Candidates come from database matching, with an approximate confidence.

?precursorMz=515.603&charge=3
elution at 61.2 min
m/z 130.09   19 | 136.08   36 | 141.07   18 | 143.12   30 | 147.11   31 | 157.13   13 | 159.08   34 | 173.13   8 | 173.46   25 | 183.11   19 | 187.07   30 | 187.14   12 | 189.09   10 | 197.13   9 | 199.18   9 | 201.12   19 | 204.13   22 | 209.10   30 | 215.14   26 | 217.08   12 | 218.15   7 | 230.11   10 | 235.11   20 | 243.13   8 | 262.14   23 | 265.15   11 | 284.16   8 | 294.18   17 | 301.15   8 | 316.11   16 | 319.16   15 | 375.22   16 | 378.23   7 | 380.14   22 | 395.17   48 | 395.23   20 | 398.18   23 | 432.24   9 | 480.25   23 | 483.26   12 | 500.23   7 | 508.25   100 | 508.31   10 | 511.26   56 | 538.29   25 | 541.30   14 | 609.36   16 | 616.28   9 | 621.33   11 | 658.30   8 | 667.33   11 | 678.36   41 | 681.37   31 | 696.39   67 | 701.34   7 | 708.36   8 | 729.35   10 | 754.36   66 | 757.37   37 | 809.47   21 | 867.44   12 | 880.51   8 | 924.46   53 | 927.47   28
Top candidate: HAADILGLSEYLDK 0.99
Modifications: none
Formula: C69H109N17O23
Theoretical neutral mass: 1543.7882 Da
Stretches of unproven order: H1-A2, A3-D4
Fragment assignments:
m/z 147.11: y1
m/z 262.14: y2
m/z 375.22: y3
m/z 538.29: y4
m/z 667.33: y5
m/z 754.36: y6
m/z 867.44: y7
m/z 924.46: y8
m/z 209.10: b2
m/z 395.17: b4
m/z 508.25: b5
m/z 621.33: b6
m/z 678.36: b7
m/z 130.09: y1-NH3
m/z 480.25: a5
m/z 380.14: internal-SEY
m/z 136.08: Y immonium

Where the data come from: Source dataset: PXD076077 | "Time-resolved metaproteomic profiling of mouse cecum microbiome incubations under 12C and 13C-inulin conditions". Digestion enzyme: trypsin. For these measurements the instrument was Orbitrap Fusion and fragmentation was done by HCD.